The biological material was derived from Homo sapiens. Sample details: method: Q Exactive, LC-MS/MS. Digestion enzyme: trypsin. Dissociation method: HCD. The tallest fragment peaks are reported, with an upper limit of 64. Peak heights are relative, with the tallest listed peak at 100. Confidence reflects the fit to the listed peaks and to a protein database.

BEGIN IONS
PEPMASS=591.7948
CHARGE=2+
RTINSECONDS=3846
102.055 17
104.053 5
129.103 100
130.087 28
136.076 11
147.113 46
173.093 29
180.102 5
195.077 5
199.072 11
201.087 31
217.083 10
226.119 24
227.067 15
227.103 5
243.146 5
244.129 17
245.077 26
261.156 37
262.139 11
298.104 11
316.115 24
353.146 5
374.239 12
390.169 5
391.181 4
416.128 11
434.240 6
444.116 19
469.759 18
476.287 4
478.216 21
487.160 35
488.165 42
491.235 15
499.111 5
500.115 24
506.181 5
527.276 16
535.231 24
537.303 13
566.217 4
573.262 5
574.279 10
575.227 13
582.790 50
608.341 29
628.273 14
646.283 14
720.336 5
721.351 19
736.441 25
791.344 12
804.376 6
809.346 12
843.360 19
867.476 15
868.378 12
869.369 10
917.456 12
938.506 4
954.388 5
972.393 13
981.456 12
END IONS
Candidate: EDAMKAYINK (secure)
Modified residues: none | Intensity explained: 55% | Protein match: Acyl-CoA-binding protein (DBI, P07108) | Position in protein: 68-77 | Protein's organism: Homo sapiens
Marked peaks:
ion	m/z
y(1)	147.113
y(2)	261.156
y(3)	374.239
y(4)	537.303
y(5)	608.341
y(6)	736.441
y(7)	867.476
y(7)++	434.240
y(8)	938.506
y(8)++	469.759
y(9)++	527.276
b(2)	245.077
b(3)	316.115
b(6)	646.283
b(7)	809.346
y(1)-H2O	129.103
y(1)-NH3	130.087
y(2)-H2O	243.146
y(2)-NH3	244.129
b(2)-H2O	227.067
b(3)-H2O	298.104
b(6)-H2O	628.273
b(7)-H2O	791.344
a(1)	102.055
a(2)	217.083
precursor-H2O++	582.790
KAYI internal	476.287
immonium M	104.053
immonium Y	136.076